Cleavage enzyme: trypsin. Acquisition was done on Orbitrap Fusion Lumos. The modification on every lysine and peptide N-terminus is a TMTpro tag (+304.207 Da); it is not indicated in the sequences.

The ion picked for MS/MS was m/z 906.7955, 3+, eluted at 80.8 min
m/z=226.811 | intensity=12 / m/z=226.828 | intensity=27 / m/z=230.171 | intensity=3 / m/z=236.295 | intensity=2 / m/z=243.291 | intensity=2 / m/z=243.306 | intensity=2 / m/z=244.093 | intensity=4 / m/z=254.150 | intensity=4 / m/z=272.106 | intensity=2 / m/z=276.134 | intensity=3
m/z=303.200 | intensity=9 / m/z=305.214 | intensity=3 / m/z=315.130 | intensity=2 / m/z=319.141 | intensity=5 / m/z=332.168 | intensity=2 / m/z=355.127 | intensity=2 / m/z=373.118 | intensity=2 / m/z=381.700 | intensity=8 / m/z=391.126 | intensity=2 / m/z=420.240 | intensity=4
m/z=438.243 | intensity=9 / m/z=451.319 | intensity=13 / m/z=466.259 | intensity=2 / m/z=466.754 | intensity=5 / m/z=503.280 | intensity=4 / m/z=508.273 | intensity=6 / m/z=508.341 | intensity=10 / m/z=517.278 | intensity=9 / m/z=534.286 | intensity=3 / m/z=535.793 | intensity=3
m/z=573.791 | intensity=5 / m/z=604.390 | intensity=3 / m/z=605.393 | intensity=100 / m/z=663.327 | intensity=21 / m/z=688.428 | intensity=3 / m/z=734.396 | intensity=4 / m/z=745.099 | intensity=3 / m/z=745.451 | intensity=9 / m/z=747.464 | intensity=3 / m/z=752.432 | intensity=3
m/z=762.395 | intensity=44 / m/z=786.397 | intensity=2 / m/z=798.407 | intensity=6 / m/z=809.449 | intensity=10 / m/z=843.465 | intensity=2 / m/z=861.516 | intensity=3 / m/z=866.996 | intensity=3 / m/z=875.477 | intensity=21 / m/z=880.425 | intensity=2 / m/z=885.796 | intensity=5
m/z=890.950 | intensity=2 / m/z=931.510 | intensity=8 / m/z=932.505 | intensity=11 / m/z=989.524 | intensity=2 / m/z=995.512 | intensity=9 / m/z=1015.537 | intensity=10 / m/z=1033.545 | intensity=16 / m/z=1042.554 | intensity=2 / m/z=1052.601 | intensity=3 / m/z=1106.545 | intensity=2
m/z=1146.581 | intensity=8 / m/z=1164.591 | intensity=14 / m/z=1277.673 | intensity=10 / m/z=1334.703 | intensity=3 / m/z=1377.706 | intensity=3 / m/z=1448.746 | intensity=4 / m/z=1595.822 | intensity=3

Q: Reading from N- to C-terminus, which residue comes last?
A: Lysine, K.

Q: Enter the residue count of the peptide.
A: Residues: 20.

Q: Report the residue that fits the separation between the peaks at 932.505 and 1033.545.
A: Gap 101.040: threonine (T), residue mass 101.048.

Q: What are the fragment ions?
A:
m/z 605.393: y3
m/z 762.395: b4
m/z 875.477: b5
m/z 663.327: b3
m/z 1033.545: b7
m/z 1164.591: b8
m/z 451.319: y1
m/z 932.505: b6
m/z 508.341: y2
m/z 1015.537: b7-H2O
m/z 1277.673: b9
m/z 809.449: y5
m/z 303.200: y3^2
m/z 995.512: y7
m/z 745.451: y5-CH4SO
m/z 931.510: y7-CH4SO
m/z 1146.581: b8-H2O
m/z 319.141: internal GNF
m/z 1448.746: b11
m/z 734.396: a4
m/z 244.093: internal NE
m/z 420.240: b1
m/z 1377.706: y11-CH4SO
m/z 1334.703: b10
m/z 1595.822: b12
m/z 276.134: internal FQ
m/z 688.428: y4-CH4SO
m/z 752.432: y4
m/z 305.214: whole tag
m/z 534.286: b2
m/z 391.126: internal GEGM[+15.9949]
m/z 1106.545: y8-NH3
m/z 315.130: internal QGE

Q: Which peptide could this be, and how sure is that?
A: DNEVLGTMIGNFQGEGM[+15.9949]PGK (confidence 0.99)

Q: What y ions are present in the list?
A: y1, y2, y3, y4, y5 and y7.